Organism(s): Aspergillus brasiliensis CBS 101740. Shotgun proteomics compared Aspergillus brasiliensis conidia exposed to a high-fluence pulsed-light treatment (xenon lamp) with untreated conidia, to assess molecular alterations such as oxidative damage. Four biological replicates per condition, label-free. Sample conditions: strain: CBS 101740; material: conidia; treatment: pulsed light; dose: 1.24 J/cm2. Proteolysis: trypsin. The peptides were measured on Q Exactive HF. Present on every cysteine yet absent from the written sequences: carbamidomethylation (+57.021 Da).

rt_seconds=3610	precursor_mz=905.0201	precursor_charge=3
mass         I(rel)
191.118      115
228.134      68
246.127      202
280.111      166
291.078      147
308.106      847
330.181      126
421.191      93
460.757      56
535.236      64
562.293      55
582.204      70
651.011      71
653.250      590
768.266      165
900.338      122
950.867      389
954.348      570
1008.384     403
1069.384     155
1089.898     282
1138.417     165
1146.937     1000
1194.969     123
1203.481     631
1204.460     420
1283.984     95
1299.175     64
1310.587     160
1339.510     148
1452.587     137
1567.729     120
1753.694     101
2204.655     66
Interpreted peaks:
1146.94 → y17^2+
308.11 → b2
1203.48 → y18^2+
653.25 → y5
954.35 → y7
1008.38 → y15^2+
950.87 → y14^2+
1089.90 → y16^2+
280.11 → a2
1138.42 → y17-17^2+
768.27 → y6
1069.38 → y8
1194.97 → y18-17^2+
900.34 → y13^2+
421.19 → b3
582.20 → y4
228.13 → internal IN
535.24 → b4
Top candidate: FCINYDTNCRNWDWDACSCR (prob. 0.99)
Chemical formula: C112H157N35O37S4
Mass error: +0.8 ppm
Explained intensity: 74%
Bond coverage: 11 of 19
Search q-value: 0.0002
Measured neutral mass: 2712.038 Da